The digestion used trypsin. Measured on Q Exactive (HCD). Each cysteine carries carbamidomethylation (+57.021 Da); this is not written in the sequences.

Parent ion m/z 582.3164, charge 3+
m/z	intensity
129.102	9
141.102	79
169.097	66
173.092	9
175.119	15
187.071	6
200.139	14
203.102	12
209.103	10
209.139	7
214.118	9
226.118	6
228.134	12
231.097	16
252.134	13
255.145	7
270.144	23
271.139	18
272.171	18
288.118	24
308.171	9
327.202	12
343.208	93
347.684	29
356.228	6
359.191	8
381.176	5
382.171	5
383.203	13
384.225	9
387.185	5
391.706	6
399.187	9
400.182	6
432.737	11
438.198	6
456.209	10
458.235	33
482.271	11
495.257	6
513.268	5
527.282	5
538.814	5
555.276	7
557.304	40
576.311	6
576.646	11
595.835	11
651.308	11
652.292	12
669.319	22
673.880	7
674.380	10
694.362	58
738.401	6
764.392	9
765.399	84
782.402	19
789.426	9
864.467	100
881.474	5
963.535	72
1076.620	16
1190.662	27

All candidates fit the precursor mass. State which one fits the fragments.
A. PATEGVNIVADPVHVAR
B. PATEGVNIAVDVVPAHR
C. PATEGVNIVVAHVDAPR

Candidate C, PATEGVNIVVAHVDAPR.

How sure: 0.99
Marked peaks:
a2: 141.102
b2: 169.097
internal AT: 173.092
y1: 175.119
internal EG: 187.071
internal NI-28: 200.139
internal TE-28: 203.102
internal AH: 209.103
internal VN: 214.118
internal NI: 228.134
internal TE: 231.097
b3-18: 252.134
y2-17: 255.145
b3: 270.144
internal GVN: 271.139
y2: 272.171
internal TEG: 288.118
internal VAH: 308.171
internal VNI: 327.202
y3: 343.208
y6^2: 347.684
b4-18: 381.176
y7^2: 383.203
internal GVNI: 384.225
internal TEGV: 387.185
b4: 399.187
internal EGVN: 400.182
y8^2: 432.737
b5-18: 438.198
b5: 456.209
y4: 458.235
y9^2: 482.271
a6: 527.282
y10^2: 538.814
b6: 555.276
y5: 557.304
prec-18^3: 576.311
prec-17^3: 576.646
y11^2: 595.835
b7-18: 651.308
b7-17: 652.292
b7: 669.319
y13^2: 673.880
y13^2 13C: 674.380
y6: 694.362
y14^2: 738.401
b8-18: 764.392
y7: 765.399
b8: 782.402
y8: 864.467
b9: 881.474
y9: 963.535
y10: 1076.620
y11: 1190.662